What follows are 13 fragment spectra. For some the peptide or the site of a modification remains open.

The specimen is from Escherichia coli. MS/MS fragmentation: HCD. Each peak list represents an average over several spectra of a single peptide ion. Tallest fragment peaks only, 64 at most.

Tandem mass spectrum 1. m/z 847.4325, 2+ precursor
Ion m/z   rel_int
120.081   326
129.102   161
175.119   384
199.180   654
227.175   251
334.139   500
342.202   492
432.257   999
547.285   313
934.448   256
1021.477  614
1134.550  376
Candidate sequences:
  IIDFALSNC[+57.0215]IN[+0.9840]SGIR [98%]
Backbone bonds with an ion: 8 of 14
Fragment annotation: 120.081 (immonium F), 175.119 (y1), 199.180 (a2), 227.175 (b2), 334.139 (internal DFA), 342.202 (b3), 432.257 (y4), 547.285 (y5), 934.448 (y8), 1021.477 (y9), 1134.550 (y10)

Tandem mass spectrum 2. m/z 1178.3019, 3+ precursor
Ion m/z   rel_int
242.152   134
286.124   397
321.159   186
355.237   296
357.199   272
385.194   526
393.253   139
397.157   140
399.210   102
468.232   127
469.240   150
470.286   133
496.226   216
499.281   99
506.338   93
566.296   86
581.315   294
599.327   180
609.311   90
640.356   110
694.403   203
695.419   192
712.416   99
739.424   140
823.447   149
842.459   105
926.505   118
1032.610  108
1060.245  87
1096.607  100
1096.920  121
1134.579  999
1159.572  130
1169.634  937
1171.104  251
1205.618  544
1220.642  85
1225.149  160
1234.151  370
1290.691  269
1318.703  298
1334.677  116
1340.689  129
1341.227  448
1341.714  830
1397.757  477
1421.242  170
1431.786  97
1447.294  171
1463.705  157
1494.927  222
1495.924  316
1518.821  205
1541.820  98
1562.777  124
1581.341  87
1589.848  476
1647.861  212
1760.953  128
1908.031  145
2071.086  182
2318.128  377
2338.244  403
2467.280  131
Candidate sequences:
  ILQPGMVLTIEPGIYFIESLLAPWREGQFSK [99%]
Backbone bonds with an ion: 16 of 30
Fragment annotation: 242.152 (internal LQ), 286.124 (internal PGM), 355.237 (b3), 385.194 (internal PGMV), 566.296 (y5), 599.327 (internal PGMVLT), 640.356 (b6), 739.424 (b7), 1060.245 (y28+++), 1134.579 (y9), 1169.634 (y20++), 1205.618 (y10), 1225.149 (y21-H2O++), 1234.151 (y21++), 1290.691 (y22++), 1318.703 (y11), 1397.757 (y24++), 1431.786 (y12), 1447.294 (y25++), 1518.821 (y13), 1581.341 (y28-NH3++), 1589.848 (y28++), 1647.861 (y14), 1760.953 (y15), 1908.031 (y16), 2071.086 (y17), 2338.244 (y20), 2467.280 (y21)

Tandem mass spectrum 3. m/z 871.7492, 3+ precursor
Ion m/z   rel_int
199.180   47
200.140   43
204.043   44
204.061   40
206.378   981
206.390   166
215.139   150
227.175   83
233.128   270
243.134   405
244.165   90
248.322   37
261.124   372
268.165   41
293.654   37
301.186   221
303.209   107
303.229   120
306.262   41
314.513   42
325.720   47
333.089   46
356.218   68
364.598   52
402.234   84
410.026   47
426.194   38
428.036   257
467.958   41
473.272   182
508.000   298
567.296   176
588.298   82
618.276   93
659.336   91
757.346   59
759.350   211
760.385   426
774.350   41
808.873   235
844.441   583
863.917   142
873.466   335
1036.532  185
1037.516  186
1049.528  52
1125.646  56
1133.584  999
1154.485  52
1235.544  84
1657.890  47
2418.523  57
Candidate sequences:
  IELSS[+79.9663]AQQTDVN[+0.9840]LPYITADATGPK [45%]
  IELS[+79.9663]SAQQTDVN[+0.9840]LPYITADATGPK [35%]
  IELSSAQQT[+79.9663]DVN[+0.9840]LPYITADATGPK [20%]
These differ only in where the modification sits.
Fragment annotation for the first candidate: 215.139 (a2), 233.128 (internal PY-CO), 243.134 (b2), 244.165 (y2), 261.124 (internal PY), 301.186 (y3), 356.218 (b3), 402.234 (y4), 473.272 (y5), 567.296 (y11++), 588.298 (y6), 659.336 (y7), 760.385 (y8), 873.466 (y9), 1036.532 (y10), 1133.584 (y11)

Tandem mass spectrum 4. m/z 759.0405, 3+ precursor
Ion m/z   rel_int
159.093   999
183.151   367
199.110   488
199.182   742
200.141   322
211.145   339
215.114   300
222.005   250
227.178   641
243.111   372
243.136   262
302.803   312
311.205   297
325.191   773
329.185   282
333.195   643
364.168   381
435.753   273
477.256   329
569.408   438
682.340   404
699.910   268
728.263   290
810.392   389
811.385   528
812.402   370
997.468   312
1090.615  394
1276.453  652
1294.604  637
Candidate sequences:
  ILGSVGEPIN[+0.9840]PEAWEWYWK [90%]
Backbone bonds with an ion: 7 of 18
Fragment annotation: 159.093 (immonium W), 183.151 (internal PI-CO), 199.182 (a2), 211.145 (internal PI), 227.178 (b2), 333.195 (y2), 682.340 (y4), 810.392 (y12++), 811.385 (y5), 997.468 (y6), 1294.604 (y9)

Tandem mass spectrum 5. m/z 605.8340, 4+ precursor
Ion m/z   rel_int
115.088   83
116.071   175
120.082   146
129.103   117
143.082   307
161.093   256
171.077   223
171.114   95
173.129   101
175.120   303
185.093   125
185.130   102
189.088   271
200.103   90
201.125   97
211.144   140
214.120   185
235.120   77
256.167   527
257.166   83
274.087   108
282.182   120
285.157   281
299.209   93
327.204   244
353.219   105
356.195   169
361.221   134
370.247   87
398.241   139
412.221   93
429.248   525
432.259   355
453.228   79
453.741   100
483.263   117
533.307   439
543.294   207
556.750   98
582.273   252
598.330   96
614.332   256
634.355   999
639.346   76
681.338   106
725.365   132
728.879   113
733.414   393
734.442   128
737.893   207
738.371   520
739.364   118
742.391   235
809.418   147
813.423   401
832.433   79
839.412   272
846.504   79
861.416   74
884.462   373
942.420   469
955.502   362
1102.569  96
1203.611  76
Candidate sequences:
  IGTTGAIQPHIN[+0.9840]VGDVLVTTASVR [90%]
Backbone bonds with an ion: 9 of 23
Fragment annotation: 171.114 (b2), 175.120 (y1), 257.166 (y2-NH3), 361.221 (y3), 412.221 (b5-H2O), 432.259 (y4), 483.263 (b6-H2O), 533.307 (y5), 634.355 (y6), 733.414 (y7), 738.371 (b15++), 846.504 (y8)

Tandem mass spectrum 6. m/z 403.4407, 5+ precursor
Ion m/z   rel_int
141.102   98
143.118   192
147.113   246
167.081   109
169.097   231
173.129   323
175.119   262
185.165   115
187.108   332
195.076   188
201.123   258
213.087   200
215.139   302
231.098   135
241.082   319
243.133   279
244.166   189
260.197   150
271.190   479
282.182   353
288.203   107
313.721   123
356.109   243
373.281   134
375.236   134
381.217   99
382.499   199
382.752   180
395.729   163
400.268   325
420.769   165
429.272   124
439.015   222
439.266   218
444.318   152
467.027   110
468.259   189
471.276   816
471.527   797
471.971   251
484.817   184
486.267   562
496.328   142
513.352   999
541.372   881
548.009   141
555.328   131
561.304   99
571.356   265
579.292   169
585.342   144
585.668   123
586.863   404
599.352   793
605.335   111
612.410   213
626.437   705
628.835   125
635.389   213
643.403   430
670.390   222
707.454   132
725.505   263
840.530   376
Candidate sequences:
  IEEDLKLGFKDVLIRPK [99%]
Backbone bonds with an ion: 13 of 16
Fragment annotation: 147.113 (y1), 215.139 (a2), 243.133 (b2), 244.166 (y2), 313.721 (y5++), 400.268 (y3), 420.769 (y7++), 429.272 (y11+++), 471.971 (y12+++), 484.817 (y8++), 496.328 (y4-NH3), 513.352 (y4), 548.009 (y14+++), 586.863 (y10++), 626.437 (y5), 643.403 (y11++), 707.454 (y12++), 725.505 (y6), 840.530 (y7)

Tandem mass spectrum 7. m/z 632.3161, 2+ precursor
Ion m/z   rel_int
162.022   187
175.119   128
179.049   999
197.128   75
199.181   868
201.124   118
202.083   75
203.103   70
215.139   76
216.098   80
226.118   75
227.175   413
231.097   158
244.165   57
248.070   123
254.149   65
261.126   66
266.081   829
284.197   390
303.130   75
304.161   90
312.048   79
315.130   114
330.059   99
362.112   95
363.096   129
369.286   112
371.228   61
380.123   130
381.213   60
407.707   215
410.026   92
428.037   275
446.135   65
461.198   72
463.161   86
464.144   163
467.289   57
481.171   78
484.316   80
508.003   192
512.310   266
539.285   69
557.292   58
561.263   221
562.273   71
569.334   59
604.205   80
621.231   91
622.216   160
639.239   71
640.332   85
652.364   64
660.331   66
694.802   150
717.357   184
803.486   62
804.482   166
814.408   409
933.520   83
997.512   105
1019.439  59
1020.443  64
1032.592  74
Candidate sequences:
  IIGIDLGTTNSC[+57.0215] [99%]
Backbone bonds with an ion: 8 of 11
Fragment annotation: 179.049 (y1), 199.181 (a2), 202.083 (internal NS), 203.103 (internal TT), 216.098 (internal TN), 227.175 (b2), 248.070 (y2-H2O), 266.081 (y2), 284.197 (b3), 303.130 (internal TNS), 362.112 (y3-H2O), 363.096 (y3-NH3), 380.123 (y3), 463.161 (y4-H2O), 464.144 (y4-NH3), 481.171 (y4), 484.316 (a5), 512.310 (b5), 621.231 (y6-H2O), 622.216 (y6-NH3), 639.239 (y6), 1019.439 (y10-H2O), 1020.443 (y10-H2O M+1)

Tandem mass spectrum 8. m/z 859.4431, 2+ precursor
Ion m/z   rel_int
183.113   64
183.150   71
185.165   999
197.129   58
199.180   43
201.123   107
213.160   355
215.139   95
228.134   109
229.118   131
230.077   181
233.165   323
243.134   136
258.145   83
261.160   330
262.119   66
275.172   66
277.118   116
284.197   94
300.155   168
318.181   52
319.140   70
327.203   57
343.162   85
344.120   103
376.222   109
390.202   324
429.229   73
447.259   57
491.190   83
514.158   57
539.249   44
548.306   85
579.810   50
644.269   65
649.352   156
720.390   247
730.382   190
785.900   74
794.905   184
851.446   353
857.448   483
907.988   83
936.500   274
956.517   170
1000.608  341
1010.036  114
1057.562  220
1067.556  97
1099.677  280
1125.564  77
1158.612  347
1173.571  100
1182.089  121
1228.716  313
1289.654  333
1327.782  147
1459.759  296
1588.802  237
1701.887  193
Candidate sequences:
  IEGLM[+15.9949]TTVHATTATQK [99%]
Backbone bonds with an ion: 12 of 15
Fragment annotation: 215.139 (a2), 243.134 (b2), 258.145 (y2-NH3), 275.172 (y2), 300.155 (b3), 376.222 (y3), 429.229 (y8++), 447.259 (y4), 548.306 (y5), 579.810 (y11++), 649.352 (y6), 720.390 (y7), 857.448 (y8), 956.517 (y9), 1057.562 (y10), 1158.612 (y11)

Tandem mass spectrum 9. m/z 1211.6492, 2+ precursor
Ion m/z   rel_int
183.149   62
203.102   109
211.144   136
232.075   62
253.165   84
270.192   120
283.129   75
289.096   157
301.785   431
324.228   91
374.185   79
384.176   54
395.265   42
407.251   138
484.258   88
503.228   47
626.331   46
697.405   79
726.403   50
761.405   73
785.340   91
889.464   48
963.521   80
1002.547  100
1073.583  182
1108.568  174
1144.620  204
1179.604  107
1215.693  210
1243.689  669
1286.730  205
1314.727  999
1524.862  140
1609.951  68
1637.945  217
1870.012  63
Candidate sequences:
  IRHPQEQLAAVAPLLC[+57.0215]AGITTY [99%]
Backbone bonds with an ion: 14 of 21
Fragment annotation: 183.149 (internal PL-CO), 203.102 (internal TT), 211.144 (internal PL), 232.075 (internal C[+57.0215]A), 253.165 (b2-NH3), 270.192 (b2), 283.129 (y2), 289.096 (internal C[+57.0215]AG), 324.228 (internal PLL), 384.176 (y3), 395.265 (internal APLL), 407.251 (b3), 484.258 (internal PLLC[+57.0215]), 761.405 (b6), 889.464 (b7), 963.521 (b18++), 1002.547 (b8), 1073.583 (b9), 1108.568 (y10), 1144.620 (b10), 1179.604 (y11), 1215.693 (a11), 1243.689 (b11), 1286.730 (a12), 1314.727 (b12), 1524.862 (b14), 1609.951 (a15), 1637.945 (b15)

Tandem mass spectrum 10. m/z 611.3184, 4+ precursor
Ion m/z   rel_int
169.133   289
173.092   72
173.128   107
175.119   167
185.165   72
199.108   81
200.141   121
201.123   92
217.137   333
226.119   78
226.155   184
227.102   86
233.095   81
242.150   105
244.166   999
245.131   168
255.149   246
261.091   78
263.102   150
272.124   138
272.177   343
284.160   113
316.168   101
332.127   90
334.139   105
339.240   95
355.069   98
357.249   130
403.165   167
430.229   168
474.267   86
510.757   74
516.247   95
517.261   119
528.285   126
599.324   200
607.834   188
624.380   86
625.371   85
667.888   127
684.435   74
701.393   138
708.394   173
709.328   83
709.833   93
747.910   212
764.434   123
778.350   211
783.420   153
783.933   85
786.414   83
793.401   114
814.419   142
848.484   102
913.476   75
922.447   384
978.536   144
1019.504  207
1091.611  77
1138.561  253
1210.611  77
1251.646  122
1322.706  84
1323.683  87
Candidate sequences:
  IMAEAFDVAC[+57.0215]SGRPGPVLVDIPK [99%]
Backbone bonds with an ion: 11 of 22
Fragment annotation: 217.137 (a2), 226.155 (y2-H2O), 244.166 (y2), 245.131 (b2), 272.124 (internal AEA), 316.168 (b3), 332.127 (internal MAE), 334.139 (internal AFD), 339.240 (y3-H2O), 357.249 (y3), 403.165 (internal MAEA), 516.247 (b5), 624.380 (y12++), 667.888 (y13++), 684.435 (y6), 747.910 (y14++), 778.350 (b7), 783.420 (y15++), 783.933 (y15++ M+1)

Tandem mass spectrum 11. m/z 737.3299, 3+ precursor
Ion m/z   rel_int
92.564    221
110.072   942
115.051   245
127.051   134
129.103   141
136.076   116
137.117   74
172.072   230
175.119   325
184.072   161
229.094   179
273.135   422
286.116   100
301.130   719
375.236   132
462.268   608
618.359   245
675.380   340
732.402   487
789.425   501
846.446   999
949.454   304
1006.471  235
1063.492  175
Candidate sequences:
  HYSSSRSGGGGGGGGCGGGGGVSSLR [90%]
Backbone bonds with an ion: 12 of 25
Fragment annotation: 110.072 (immonium H), 115.051 (internal GG), 136.076 (immonium Y), 172.072 (internal GGG), 175.119 (y1), 229.094 (b4-H2O++), 273.135 (a2), 301.130 (b2), 375.236 (y3), 462.268 (y4), 618.359 (y6), 675.380 (y7), 732.402 (y8), 789.425 (y9), 846.446 (y10), 949.454 (y11), 1006.471 (y12), 1063.492 (y13)

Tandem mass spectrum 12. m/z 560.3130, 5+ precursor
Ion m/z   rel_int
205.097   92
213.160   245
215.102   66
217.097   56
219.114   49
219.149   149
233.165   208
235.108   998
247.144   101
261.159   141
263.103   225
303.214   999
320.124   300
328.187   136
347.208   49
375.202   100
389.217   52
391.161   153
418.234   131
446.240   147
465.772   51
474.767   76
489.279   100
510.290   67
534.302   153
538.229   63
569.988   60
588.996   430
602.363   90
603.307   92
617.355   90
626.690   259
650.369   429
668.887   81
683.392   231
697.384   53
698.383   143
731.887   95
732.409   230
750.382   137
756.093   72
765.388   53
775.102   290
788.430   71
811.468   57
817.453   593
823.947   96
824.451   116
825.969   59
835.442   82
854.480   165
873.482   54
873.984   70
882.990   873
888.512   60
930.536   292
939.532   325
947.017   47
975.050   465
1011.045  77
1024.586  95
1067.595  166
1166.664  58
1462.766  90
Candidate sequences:
  IVDFGAFVAIGGGKEGLVHISQIADKR [99%]
Backbone bonds with an ion: 19 of 26
Fragment annotation: 205.097 (internal FG), 213.160 (b2), 215.102 (internal VD), 219.114 (internal AF), 219.149 (internal FV-CO), 235.108 (internal DF-CO), 247.144 (internal FV), 263.103 (internal DF), 303.214 (y2), 320.124 (internal DFG), 328.187 (b3), 375.202 (internal GAFV), 389.217 (internal AFVA), 391.161 (internal DFGA), 465.772 (y8++), 489.279 (y4), 534.302 (y9++), 569.988 (y16+++), 588.996 (y17+++), 602.363 (y5), 626.690 (y18+++), 650.369 (y19+++), 668.887 (y12++), 683.392 (y20+++), 732.409 (y21+++), 750.382 (b7), 756.093 (y22+++), 775.102 (y23+++), 817.453 (y7), 825.969 (y15++), 854.480 (y16++), 873.984 (y17-H2O++), 882.990 (y17++), 930.536 (y8), 939.532 (y18++), 975.050 (y19++), 1024.586 (y20++), 1067.595 (y9), 1166.664 (y10)

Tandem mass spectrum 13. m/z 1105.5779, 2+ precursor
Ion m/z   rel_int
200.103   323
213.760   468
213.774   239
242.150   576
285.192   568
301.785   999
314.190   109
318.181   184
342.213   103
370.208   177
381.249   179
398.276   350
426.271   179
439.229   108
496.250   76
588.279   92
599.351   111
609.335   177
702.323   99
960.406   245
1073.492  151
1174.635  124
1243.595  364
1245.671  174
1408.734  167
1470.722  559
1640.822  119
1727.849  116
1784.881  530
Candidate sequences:
  IGAAIGSGIGGLGLIEENHTSLM [90%]
Backbone bonds with an ion: 10 of 22
Fragment annotation: 200.103 (internal GAA), 242.150 (b3), 398.276 (a5), 426.271 (b5), 439.229 (internal HTSL), 588.279 (y5), 609.335 (b8-H2O), 702.323 (y6), 960.406 (y8), 1073.492 (y9), 1243.595 (y11), 1470.722 (y14), 1640.822 (y16), 1727.849 (y17), 1784.881 (y18)